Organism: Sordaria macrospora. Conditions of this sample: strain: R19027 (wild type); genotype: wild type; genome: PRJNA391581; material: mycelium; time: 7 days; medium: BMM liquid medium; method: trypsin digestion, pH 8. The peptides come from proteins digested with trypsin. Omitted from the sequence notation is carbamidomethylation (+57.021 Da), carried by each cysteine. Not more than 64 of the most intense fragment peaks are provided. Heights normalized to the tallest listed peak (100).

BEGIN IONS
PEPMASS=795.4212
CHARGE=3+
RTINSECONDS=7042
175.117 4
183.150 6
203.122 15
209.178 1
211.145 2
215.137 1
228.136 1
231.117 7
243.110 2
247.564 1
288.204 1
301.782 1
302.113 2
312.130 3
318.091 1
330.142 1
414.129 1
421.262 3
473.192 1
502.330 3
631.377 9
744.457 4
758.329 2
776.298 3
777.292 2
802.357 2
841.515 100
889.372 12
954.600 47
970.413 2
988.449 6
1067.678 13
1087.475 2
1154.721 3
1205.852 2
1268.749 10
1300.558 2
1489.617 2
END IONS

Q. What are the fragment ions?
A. y1 +R = 175.117, y2 +I = 288.204, y4 +TL = 502.330, y5 +E = 631.377, y6 +L = 744.457, y7 +P = 841.515, y7++ = 421.262, y8 +L = 954.600, y9 +I = 1067.678, y10 +S = 1154.721, y11 +N = 1268.749, b2 +MV = 231.117, b6 = 776.298, b7 +L = 889.372, b8 +V = 988.449, b11-NH3 = 1300.558, a2 = 203.122, internal-LP-CO = 183.150, internal-LP = 211.145, internal-TL = 215.137, internal-VQ = 228.136, internal-QN = 243.110, internal-WD = 302.113, internal-QNS-H2O = 312.130, internal-QNS = 330.142

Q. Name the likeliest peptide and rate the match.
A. MVWDEDLVQNSILPLETLIR
How sure: 0.99

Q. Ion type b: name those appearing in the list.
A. b2, b6, b7 and b8.